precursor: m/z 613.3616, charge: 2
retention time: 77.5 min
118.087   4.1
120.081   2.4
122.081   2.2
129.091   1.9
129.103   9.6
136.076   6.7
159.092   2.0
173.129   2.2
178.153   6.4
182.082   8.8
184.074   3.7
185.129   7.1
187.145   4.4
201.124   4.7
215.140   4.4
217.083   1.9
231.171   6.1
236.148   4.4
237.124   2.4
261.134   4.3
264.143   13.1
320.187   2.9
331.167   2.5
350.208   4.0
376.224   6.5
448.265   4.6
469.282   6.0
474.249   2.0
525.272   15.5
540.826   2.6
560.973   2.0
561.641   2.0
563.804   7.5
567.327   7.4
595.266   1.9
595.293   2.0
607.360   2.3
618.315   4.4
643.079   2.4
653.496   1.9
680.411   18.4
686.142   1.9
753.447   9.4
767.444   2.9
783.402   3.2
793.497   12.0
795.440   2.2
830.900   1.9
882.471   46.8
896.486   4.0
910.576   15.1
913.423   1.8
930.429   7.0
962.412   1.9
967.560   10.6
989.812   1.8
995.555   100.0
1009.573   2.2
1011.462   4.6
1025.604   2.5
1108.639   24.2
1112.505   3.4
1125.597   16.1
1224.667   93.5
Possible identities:
- VTDPRVVDLLV: 0.99
Chemical formula: C55H96N14O17
Theoretical neutral mass: 1224.7078 Da
Precursor mass error: +0.7 ppm
Bond coverage: 6 of 10
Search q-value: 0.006
Observed mass: 1224.709 Da
Assigned peaks: 118.087 = y1, 173.129 = a2, 201.124 = b2, 231.171 = y2, 567.327 = internal PRVVD, 680.411 = internal PRVVDL, 767.444 = b7, 882.471 = b8, 910.576 = y8, 967.560 = a9, 995.555 = b9, 1025.604 = y9, 1108.639 = b10

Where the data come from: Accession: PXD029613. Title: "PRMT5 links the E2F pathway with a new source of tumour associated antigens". The specimen is from Homo sapiens. The sample: strain: HCT116; material: colon cancer cells. The peptides were analyzed without enzymatic digestion. The measurements were made on Orbitrap Fusion Lumos.